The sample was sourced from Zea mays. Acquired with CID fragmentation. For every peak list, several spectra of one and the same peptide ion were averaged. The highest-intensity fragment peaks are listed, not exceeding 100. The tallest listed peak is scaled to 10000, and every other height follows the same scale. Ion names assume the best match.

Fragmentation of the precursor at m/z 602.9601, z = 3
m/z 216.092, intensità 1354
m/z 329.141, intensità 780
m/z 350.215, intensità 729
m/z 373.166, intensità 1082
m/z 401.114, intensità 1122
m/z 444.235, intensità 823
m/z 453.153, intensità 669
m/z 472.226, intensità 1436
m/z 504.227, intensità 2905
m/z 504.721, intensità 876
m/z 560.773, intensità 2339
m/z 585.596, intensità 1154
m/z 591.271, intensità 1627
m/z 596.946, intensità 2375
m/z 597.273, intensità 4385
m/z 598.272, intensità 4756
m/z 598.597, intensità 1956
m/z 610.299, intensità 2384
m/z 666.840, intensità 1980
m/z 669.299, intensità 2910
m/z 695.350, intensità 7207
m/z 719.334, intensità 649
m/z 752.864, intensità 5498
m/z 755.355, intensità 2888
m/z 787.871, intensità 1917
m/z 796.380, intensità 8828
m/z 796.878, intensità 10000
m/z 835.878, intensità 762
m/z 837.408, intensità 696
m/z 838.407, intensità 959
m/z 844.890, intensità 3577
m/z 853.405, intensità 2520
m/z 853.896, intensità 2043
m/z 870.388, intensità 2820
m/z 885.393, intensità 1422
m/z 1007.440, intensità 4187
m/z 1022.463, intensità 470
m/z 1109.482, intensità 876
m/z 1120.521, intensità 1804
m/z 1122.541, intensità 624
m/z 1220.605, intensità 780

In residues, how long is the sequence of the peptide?
The peptide is 16 residues long.

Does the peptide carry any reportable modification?
No reportable modification.

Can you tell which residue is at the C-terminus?
Residue: lysine (K).

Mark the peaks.
y6 at 755.355, y7 at 870.388, y8 at 1007.440, y8++ at 504.227, y9 at 1120.521, y9++ at 560.773, y10++ at 610.299, y11++ at 666.840, y12++ at 695.350, y13++ at 752.864, y14++ at 796.380, y15++ at 853.405, b2 at 216.092, y14-NH3++ at 787.871, y15-NH3++ at 844.890, b7-H2O at 669.299, prec-H2O+++ at 596.946, prec-NH3+++ at 597.273, int. VIH at 350.215, int. SDGL at 373.166, y8++ 13C at 504.721, y14++ 13C at 796.878, y15++ 13C at 853.896

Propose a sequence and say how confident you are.
TNSDGLVIHDGTWTYK
ID confidence: 99%